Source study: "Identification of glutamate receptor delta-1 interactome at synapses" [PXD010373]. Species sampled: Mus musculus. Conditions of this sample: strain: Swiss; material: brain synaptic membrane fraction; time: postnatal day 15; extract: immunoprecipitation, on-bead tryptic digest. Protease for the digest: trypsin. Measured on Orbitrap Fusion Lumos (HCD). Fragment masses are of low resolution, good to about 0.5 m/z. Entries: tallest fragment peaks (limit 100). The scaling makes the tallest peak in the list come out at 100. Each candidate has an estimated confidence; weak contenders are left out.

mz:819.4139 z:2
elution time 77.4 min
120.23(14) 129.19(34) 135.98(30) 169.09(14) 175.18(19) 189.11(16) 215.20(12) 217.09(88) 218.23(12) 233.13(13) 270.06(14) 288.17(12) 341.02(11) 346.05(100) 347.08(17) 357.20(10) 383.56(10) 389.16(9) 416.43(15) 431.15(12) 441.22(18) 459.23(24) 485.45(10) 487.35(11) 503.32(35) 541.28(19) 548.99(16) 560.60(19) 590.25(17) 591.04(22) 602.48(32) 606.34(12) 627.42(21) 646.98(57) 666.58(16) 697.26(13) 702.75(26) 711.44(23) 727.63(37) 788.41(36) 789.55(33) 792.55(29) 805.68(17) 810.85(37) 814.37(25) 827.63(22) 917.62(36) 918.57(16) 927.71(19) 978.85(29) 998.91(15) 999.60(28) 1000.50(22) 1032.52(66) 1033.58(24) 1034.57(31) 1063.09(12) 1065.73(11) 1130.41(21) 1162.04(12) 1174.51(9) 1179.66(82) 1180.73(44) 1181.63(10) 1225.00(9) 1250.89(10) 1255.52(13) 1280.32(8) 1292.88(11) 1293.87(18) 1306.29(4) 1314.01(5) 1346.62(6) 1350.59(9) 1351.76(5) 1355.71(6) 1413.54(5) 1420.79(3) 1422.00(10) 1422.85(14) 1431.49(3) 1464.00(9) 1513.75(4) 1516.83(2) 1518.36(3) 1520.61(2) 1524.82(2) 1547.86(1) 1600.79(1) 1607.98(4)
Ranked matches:
1. SEELFDEWVSKLR [99%]
Modifications: none | Formula: C74H112N18O24 | Precursor mass error: +2.2 ppm | Intensity explained: 49% | Backbone bonds with an ion: 11 of 12 | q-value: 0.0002
Ions assigned: y1 (175.18), y2 (288.17), y3 (416.43), y4 (503.32), y5 (602.48), y6 (788.41), y7 (917.62), y8 (1032.52), y9 (1179.66), y9++ (590.25), y10++ (646.98), y11++ (711.44), b2 (217.09), b3 (346.05), b4 (459.23), b5 (606.34), b11 (1350.59), b4-H2O (441.22), a2 (189.11), a4 (431.15), p-H2O++ (810.85), Imm-F (120.23), y7 M+1 (918.57), y8 M+1 (1033.58), y9 M+1 (1180.73), b11 M+1 (1351.76)